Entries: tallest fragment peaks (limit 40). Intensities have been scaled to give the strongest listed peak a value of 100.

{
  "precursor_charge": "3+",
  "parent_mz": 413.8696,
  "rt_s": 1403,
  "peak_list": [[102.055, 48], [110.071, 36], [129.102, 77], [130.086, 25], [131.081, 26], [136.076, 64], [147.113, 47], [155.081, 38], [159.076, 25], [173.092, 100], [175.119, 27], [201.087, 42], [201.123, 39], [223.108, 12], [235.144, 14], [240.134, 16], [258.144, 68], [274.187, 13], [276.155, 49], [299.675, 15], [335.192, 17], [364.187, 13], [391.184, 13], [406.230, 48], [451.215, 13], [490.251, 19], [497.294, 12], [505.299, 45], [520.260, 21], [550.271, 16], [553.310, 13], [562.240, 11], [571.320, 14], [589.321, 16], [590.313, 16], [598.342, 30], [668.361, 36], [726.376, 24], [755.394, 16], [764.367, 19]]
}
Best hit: AEANQHVVDEK (prob. 99%)
Elemental formula: C51H82N16O20
Monoisotopic mass: 1238.5891 Da
Error: -1.7 ppm
Intensity explained: 49%
Protein: Regulator of G-protein signaling 19 (Rgs19, Q9CX84)
Measured neutral mass: 1238.587 Da
Order not fixed by the main ion series: A1-E2, A3-Q5
Assignments:
y1 147.113
y2 276.155
y3 391.184
y4 490.251
y5 589.321
y6 726.376
y9++ 520.260
b2 201.087
y1-H2O 129.102
y1-NH3 130.086
y2-H2O 258.144
a2 173.092
Imm-E 102.055
Imm-H 110.071
Probably co-isolated: ASYVASTK/2 at m/z 413.72, with b2 159.076, y3 335.192, y4 406.230, y5 505.299, y6 668.361, y7 755.394

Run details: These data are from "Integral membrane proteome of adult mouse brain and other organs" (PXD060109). Sample organism: Mus musculus. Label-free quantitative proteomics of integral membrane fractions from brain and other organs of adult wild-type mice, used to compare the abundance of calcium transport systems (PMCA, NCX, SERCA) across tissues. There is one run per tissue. Experimental condition: genotype: wild type; material: spleen; extract: integral membrane fraction (carbonate-extracted); time: adult. Digestion protease: trypsin.